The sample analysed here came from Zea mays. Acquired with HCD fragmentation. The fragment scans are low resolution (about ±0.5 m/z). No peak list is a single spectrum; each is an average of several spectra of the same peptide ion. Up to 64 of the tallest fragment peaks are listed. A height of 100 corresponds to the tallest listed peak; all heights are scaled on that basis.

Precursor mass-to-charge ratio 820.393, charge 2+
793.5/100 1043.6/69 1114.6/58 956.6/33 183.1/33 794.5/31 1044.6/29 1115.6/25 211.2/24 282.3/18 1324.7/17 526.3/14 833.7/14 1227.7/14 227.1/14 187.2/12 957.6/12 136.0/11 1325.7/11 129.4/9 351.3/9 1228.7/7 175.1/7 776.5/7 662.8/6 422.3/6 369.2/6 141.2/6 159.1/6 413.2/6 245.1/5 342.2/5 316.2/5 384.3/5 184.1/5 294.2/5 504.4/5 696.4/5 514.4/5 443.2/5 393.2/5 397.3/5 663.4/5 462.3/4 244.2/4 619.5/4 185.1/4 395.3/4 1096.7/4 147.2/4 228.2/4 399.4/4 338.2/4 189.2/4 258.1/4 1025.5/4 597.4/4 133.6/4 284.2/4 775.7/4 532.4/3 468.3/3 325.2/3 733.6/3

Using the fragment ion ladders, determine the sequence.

The neutral mass of the precursor (m/z 820.393, 2+) is 1638.771 Da.

Reading from the C-terminal end, the y series starts at water plus a proton (19.018):
y1 175.1: +156.1 = R
y2 338.2: +163.1 = Y
y ion 696.4: +358.2 = unidentified residues
y ion 793.5: +97.1 = P
y ion 956.6: +163.1 = Y
y ion 1043.6: +87.0 = S
y ion 1114.6: +71.0 = A
y ion 1227.7: +113.1 = L/I
y ion 1324.7: +97.0 = P
Subtract the last y ion from the whole peptide (MH+): 315.1 = possibly E + W (order not shown)

Here is the b series, read from the N-terminus and starting from a proton (1.007):
b ion 187.2: +186.2 = possibly W, or A + D, or E + G, or S + V (order not shown)
b ion 316.2: +129.0 = E
b ion 413.2: +97.0 = P
b ion 597.4: +184.2 = possibly A + L/I, or P + S (order not shown)

Partial sequence: <gap 186.2>EPLASYP<gap 358.2>YR. Any L could be I.

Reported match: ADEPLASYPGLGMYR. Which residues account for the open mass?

186.2 Da is AD, whose residues add up to 186.064.
358.2 Da is GLGM, whose residues add up to 358.167.
Calculated mass 1638.771 Da; observed 1638.771 Da.

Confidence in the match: 0.99
Peak labels:
- Imm-Y, 136.0
- a2, 159.1
- y1, 175.1
- b2, 187.2
- b3, 316.2
- y2, 338.2
- b4-H2O, 395.3
- y7++, 397.3
- b4, 413.2
- y4 or b5, 526.3
- b6, 597.4
- y6, 696.4
- y7-NH3, 776.5
- y7, 793.5
- y7 isotope, 794.5
- y8, 956.6
- y8 isotope, 957.6
- y9-H2O, 1025.5
- y9, 1043.6
- y9 isotope, 1044.6
- y10, 1114.6
- y10 isotope, 1115.6
- y11, 1227.7
- y11 isotope, 1228.7
- y12, 1324.7
- y12 isotope, 1325.7